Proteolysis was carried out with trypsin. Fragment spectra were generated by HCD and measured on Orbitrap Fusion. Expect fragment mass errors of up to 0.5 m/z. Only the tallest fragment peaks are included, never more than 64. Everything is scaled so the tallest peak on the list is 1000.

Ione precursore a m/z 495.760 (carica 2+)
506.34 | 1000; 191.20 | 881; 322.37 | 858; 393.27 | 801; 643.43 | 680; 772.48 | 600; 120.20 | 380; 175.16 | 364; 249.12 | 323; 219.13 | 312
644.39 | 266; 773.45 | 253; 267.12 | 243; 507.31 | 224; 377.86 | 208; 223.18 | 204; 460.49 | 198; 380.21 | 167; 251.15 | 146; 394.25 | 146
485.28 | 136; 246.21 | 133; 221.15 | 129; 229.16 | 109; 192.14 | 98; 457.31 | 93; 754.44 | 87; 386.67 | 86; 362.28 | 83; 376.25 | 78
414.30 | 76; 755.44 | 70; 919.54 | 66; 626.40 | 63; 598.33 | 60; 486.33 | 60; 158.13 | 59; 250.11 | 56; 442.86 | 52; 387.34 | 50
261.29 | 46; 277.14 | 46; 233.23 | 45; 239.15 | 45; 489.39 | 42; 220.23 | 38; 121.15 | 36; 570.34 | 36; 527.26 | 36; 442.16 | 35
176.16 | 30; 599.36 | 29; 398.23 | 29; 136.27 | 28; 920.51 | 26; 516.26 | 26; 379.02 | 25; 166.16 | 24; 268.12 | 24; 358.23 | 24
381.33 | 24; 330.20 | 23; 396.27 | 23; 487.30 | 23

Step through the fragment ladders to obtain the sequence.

Since the precursor at m/z 495.760 has charge 2+, its neutral mass is 989.505 Da.

Reading from the C-terminal end, the y series starts at water plus a proton (19.018):
y1 175.16: +156.14 = R
y2 246.21: +71.05 = A
y3 393.27: +147.06 = F
y4 506.34: +113.07 = L/I
y5 643.43: +137.09 = H
y6 772.48: +129.05 = E
y7 919.54: +147.06 = F
Gap between the last y ion and the whole peptide (MH+): 70.97 = A

b ions in order from the N-terminus, measured from a proton (1.007):
b2 219.13: +218.12 = a gap that may be A + F, or A + M(+15.99), or M + S (this step gives no order)
b4 485.28: +266.15 = a gap that may be E + H (this step gives no order)
b5 598.33: +113.05 = L/I
End of the b ladder to MH+ - H2O: 374.17 = a gap of unknown composition

The matched peptide is AFEHIFAR, calculated mass 989.508 Da. The mass differences alone cannot distinguish L from I.

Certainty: high, 99%
Ions assigned: 175.16 is y1 | 246.21 is y2 | 393.27 is y3 | 506.34 is y4 | 643.43 is y5 | 322.37 is y5²⁺ | 772.48 is y6 | 386.67 is y6²⁺ | 919.54 is y7 | 460.49 is y7²⁺ | 219.13 is b2 | 485.28 is b4 | 598.33 is b5 | 158.13 is y1-NH3 | 229.16 is y2-NH3 | 376.25 is y3-NH3 | 489.39 is y4-NH3 | 626.40 is y5-NH3 | 754.44 is y6-H2O | 377.86 is y6-H2O²⁺ | 330.20 is b3-H2O | 191.20 is a2 | 457.31 is a4 | 570.34 is a5 | 120.20 is imm(F) | 394.25 is y3 M+1 | 486.33 is b4 M+1 | 507.31 is y4 M+1 | 599.36 is b5 M+1 | 644.39 is y5 M+1 | 773.45 is y6 M+1 | 920.51 is y7 M+1